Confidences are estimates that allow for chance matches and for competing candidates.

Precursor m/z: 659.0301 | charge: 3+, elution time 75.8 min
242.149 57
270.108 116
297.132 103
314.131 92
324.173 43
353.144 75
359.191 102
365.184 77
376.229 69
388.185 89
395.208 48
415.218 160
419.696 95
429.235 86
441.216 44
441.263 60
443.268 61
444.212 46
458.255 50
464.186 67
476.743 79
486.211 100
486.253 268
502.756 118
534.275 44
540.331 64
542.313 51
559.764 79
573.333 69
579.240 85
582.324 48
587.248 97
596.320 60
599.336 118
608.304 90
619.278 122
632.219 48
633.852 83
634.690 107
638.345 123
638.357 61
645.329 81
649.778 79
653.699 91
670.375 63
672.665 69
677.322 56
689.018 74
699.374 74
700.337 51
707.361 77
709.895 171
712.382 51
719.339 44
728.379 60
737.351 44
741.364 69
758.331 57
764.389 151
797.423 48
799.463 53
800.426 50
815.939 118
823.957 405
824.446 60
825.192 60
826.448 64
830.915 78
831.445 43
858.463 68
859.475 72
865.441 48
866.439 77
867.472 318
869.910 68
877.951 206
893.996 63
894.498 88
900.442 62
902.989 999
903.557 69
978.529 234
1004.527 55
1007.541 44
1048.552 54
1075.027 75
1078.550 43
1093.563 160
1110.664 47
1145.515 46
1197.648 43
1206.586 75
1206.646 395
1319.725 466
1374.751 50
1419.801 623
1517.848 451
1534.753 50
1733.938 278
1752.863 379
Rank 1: GIASEVVLLDIKEGFAEGK [99%]
Formula: C89H147N21O29; Calculated mass: 1974.0674 Da; Precursor mass error: +0.6 ppm; Intensity explained: 41%; Bond coverage: 12 of 18; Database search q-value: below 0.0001; Protein match: Malate dehydrogenase (mdh, A5FHP3); Protein's organism: Flavobacterium johnsoniae; Precursor neutral mass: 1974.068 Da
What each peak is: 242.149 = b3 | 415.218 = int SEVV | 608.304 = y6 | 638.345 = b7-H2O | 709.895 = y13++ | 719.339 = y7-H2O | 737.351 = y7 | 823.957 = y15++ | 858.463 = y16-H2O++ | 865.441 = y8 | 867.472 = y16++ | 893.996 = y17-H2O++ | 894.498 = y17-H2O++ isotope | 902.989 = y17++ | 978.529 = y9 | 1093.563 = y10 | 1206.646 = y11 | 1319.725 = y12 | 1517.848 = y14 | 1733.938 = y16

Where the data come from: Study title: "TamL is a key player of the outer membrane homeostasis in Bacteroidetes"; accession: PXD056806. The sample was taken from Flavobacterium johnsoniae. Sample details: medium: CYE medium. Digestion: trypsin. Spectra were acquired on timsTOF Pro.